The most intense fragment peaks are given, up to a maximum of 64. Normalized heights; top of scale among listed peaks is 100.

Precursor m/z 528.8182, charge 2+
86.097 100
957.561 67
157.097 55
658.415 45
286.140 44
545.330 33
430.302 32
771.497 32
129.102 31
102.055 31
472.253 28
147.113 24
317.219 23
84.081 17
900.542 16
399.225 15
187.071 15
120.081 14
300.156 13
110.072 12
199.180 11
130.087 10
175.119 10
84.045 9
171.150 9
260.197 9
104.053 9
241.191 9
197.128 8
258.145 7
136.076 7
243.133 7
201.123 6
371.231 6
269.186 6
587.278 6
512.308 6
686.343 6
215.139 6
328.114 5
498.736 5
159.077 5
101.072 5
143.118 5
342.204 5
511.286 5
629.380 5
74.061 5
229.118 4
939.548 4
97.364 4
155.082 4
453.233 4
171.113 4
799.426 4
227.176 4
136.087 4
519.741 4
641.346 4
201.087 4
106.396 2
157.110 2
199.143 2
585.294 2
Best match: VGELIDLGIK
How sure: firm
Other candidates: none
Modified residues: none | Elemental formula: C48H85N11O15 | Matched intensity: 78% | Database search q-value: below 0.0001 | From protein: Protein RecA (recA, P95469) | Species: Paracoccus denitrificans | Precursor neutral mass: 1055.622 Da
Ion assignments: {"84.045": "imm(E-H2O)", "84.081": "imm(K-NH3)", "86.097": "imm(L/I)", "102.055": "imm(E)", "129.102": "a2", "130.087": "y1-NH3", "143.118": "internal-LG-CO", "147.113": "y1", "157.097": "b2", "159.077": "internal-GE-CO", "171.113": "internal-LG", "187.071": "internal-GE", "199.180": "internal-LI-CO", "201.123": "internal-ID-CO", "215.139": "internal-EL-CO", "227.176": "internal-LI", "229.118": "internal-ID", "243.133": "internal-EL", "258.145": "a3", "260.197": "y2", "286.140": "b3", "300.156": "internal-GEL", "317.219": "y3", "342.204": "internal-LID", "371.231": "a4", "399.225": "b4", "430.302": "y4", "512.308": "b5", "545.330": "y5", "658.415": "y6", "771.497": "y7", "900.542": "y8", "939.548": "y9-H2O", "957.561": "y9"}

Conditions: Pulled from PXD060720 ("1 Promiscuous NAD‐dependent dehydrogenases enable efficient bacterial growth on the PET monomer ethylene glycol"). Species: Paracoccus denitrificans SD1. Sample details: material: cells. Proteolysis: trypsin. MS instrument: Orbitrap Exploris 480 | fragmentation: HCD.